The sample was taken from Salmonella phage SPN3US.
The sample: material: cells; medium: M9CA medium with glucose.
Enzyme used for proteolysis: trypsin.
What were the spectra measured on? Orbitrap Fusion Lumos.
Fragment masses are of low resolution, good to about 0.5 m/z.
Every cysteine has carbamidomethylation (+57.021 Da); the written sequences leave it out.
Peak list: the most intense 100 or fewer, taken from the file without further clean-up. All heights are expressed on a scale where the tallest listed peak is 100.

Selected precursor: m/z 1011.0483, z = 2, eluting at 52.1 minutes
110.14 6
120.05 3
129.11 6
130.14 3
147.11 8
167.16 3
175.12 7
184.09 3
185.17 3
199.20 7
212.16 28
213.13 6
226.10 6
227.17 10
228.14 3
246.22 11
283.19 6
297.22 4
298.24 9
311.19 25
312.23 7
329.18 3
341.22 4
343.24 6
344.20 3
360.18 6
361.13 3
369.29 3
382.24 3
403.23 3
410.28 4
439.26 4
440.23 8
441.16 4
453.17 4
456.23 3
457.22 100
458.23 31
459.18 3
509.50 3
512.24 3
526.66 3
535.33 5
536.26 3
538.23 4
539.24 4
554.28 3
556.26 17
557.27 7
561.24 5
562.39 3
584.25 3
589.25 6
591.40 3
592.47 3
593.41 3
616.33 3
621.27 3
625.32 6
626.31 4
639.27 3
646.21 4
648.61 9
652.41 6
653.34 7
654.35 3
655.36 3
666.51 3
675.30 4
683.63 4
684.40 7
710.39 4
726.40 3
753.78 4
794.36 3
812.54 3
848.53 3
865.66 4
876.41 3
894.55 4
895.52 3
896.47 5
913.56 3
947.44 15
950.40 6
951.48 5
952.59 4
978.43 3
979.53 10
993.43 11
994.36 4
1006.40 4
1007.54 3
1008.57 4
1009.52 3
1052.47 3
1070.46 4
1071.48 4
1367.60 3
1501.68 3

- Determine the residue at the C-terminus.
  The residue is lysine (K).

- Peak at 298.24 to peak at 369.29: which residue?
  Gap of 71.05 observed, consistent with residue mass 71.04 for alanine (A).

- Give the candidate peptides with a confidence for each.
  LLAAM(ox)HGTTTGPQAVVPNVK
Confidence: 99%
Other candidates: none found

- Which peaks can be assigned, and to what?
    110.14 imm(H)
  129.11 y1-H2O
  147.11 y1
  199.20 a2
  227.17 b2
  246.22 y2
  298.24 b3
  341.22 a4
  343.24 y3-NH3
  360.18 y3
  369.29 b4
  439.26 y4-H2O
  440.23 y4-NH3
  457.22 y4
  458.23 y4+i
  556.26 y5
  557.27 y5+i
  625.32 a6
  648.61 b13²⁺
  653.34 b6
  654.35 b6+i
  655.36 y6
  710.39 b7
  726.40 y7
  1008.57 y10
  1052.47 b11-H2O
  1070.46 b11